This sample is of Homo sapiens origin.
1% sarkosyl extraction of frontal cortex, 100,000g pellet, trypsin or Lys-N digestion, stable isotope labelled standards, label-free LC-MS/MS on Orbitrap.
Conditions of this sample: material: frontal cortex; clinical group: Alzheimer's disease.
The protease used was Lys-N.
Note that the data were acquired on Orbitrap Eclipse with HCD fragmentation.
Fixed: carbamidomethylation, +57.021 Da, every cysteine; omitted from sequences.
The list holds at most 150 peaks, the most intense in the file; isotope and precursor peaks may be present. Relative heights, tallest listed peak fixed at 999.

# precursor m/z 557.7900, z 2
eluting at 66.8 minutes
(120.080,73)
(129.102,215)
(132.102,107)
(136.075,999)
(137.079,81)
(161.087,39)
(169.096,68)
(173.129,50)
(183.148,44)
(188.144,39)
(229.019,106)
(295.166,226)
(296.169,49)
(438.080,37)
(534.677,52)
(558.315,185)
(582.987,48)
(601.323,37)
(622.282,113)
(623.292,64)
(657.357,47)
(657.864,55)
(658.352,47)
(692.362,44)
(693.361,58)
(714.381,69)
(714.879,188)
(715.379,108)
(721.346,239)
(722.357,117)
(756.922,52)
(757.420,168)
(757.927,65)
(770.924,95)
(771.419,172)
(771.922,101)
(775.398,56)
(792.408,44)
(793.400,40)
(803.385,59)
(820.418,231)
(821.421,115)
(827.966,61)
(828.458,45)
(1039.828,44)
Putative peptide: KNTYDVVYL [secure, 99%]
Molecular formula: C52H79N11O16
Calculated mass: 1113.5706 Da
Mass error: -4.6 ppm
Matched intensity: 45%
Bonds covered: 4 of 8
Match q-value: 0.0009
Protein's organism: Homo sapiens
Residues whose order the peaks leave open: K1-D5
Assignments: 132.10: y(1); 295.17: y(2); 622.28: b(5); 721.35: b(6); 820.42: b(7); 803.39: b(7)-NH3; 136.08: Y immonium; 137.08: Y immonium M+1; 296.17: y(2) M+1; 821.42: b(7) M+1